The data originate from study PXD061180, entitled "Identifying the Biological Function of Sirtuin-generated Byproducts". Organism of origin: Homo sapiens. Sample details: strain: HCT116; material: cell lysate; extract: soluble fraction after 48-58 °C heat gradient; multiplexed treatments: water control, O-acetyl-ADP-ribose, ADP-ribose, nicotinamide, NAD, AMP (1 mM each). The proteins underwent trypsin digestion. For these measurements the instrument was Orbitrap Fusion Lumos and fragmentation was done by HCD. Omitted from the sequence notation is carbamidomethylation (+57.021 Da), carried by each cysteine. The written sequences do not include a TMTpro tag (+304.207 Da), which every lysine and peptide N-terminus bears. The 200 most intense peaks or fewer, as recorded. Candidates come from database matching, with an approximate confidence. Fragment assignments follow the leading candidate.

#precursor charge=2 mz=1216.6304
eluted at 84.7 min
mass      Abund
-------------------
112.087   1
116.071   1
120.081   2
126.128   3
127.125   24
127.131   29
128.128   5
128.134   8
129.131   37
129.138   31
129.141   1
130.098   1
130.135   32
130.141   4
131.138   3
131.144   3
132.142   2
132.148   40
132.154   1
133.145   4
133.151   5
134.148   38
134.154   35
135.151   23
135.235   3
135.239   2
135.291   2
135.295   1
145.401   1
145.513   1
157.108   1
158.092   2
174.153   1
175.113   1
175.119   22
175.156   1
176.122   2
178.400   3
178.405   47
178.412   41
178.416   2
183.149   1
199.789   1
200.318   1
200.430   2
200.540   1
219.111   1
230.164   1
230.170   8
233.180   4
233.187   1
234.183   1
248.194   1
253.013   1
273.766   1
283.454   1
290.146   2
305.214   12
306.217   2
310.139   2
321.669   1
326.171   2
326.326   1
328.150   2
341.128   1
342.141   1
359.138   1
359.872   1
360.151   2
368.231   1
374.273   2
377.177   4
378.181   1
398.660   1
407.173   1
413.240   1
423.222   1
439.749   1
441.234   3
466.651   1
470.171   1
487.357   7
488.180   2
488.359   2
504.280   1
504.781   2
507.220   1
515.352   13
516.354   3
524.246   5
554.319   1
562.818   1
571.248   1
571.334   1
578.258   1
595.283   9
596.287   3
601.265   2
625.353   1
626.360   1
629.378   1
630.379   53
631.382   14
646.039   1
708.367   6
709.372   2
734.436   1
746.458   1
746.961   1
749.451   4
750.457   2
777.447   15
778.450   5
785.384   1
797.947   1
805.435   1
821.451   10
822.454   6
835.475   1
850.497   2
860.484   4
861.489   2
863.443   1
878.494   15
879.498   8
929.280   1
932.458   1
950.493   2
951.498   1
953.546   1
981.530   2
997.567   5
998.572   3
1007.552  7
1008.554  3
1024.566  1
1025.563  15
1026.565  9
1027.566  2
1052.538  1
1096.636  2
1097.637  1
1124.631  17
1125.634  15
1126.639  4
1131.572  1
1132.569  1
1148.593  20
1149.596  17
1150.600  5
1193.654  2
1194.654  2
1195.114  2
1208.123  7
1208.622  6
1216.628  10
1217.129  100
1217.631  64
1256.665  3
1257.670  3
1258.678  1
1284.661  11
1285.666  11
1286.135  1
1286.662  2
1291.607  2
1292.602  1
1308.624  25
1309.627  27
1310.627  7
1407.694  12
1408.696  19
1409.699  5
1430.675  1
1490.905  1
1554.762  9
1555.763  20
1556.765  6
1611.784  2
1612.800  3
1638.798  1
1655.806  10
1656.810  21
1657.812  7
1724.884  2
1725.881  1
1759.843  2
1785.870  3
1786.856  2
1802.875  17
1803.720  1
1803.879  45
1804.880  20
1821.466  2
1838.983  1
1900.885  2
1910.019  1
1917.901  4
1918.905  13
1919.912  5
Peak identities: 112.09 [R-NH3 immonium], 120.08 [F immonium], 126.13 [reporter ion], 127.13 [reporter ion], 127.13 [reporter ion], 128.13 [reporter ion], 128.13 [reporter ion], 129.13 [reporter ion], 129.14 [reporter ion], 129.14 [reporter ion], 130.14 [reporter ion], 130.14 [reporter ion], 131.14 [reporter ion], 131.14 [reporter ion], 132.14 [reporter ion], 132.15 [reporter ion], 132.15 [reporter ion], 133.15 [reporter ion], 133.15 [reporter ion], 134.15 [reporter ion], 134.15 [reporter ion], 135.15 [reporter ion], 157.11 [y1-H2O], 158.09 [y1-NH3], 175.12 [y1], 176.12 [y1 isotope], 219.11 [int AF], 290.15 [y2], 305.21 [intact tag], 306.22 [intact tag isotope], 310.14 [int PTE-H2O], 328.15 [int PTE], 341.13 [int CPT-H2O], 359.14 [int CPT], 360.15 [y3-NH3], 374.27 [a1], 377.18 [y3], 378.18 [y3 isotope], 407.17 [int FVC], 441.23 [int PTEI], 487.36 [a2], 488.18 [int CPTE], 488.36 [a2 isotope], 507.22 [y4-NH3], 515.35 [b2], 516.35 [b2 isotope], 524.25 [y4], 554.32 [int PTEII], 578.26 [y5-NH3], 595.28 [y5], 596.29 [y5 isotope], 625.35 [int PTEIIA], 626.36 [int PTEIIA isotope], 630.38 [b3], 631.38 [b3 isotope], 708.37 [y6], 709.37 [y6 isotope], 749.45 [a4], 750.46 [a4 isotope], 777.45 [b4], 778.45 [b4 isotope], 821.45 [y7], 822.45 [y7 isotope], 850.50 [a5], 860.48 [b5-H2O], 861.49 [b5-H2O isotope], 878.49 [b5], 879.50 [b5 isotope], 950.49 [y8], 951.50 [y8 isotope], 997.57 [a6], 998.57 [a6 isotope], 1007.55 [b6-H2O], 1008.55 [b6-H2O isotope], 1025.56 [b6], 1026.57 [b6 isotope], 1027.57 [b6 2nd isotope], 1096.64 [a7], 1097.64 [a7 isotope], 1124.63 [b7], 1125.63 [b7 isotope], 1126.64 [b7 2nd isotope], 1131.57 [y10-NH3], 1132.57 [y10-NH3 isotope], 1148.59 [y10], 1149.60 [y10 isotope], 1150.60 [y10 2nd isotope], 1208.12 [precursor-NH3 2+], 1208.62 [precursor-NH3 2+ isotope], 1216.63 [precursor 2+], 1256.67 [a8], 1257.67 [a8 isotope], 1258.68 [a8 2nd isotope], 1284.66 [b8], 1285.67 [b8 isotope], 1286.66 [b8 2nd isotope], 1291.61 [y11-NH3], 1292.60 [y11-NH3 isotope], 1308.62 [y11], 1309.63 [y11 isotope], 1310.63 [y11 2nd isotope], 1407.69 [y12], 1408.70 [y12 isotope], 1409.70 [y12 2nd isotope], 1554.76 [y13], 1655.81 [y14], 1724.88 [b12], 1725.88 [b12 isotope], 1802.88 [y15], 1900.89 [y16-NH3], 1917.90 [y16]
Leading candidate: PLDFTFVCPTEIIAFSDR (prob. 0.99)
Mods: only the fixed ones
Chemical formula: C106[13C]7H171N23[15N]2O32S
Monoisotopic mass: 2431.2418 Da
Precursor mass error: +1.8 ppm
Intensity explained: 65%
Cleavages seen: 15 of 17
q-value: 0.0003
Species: Homo sapiens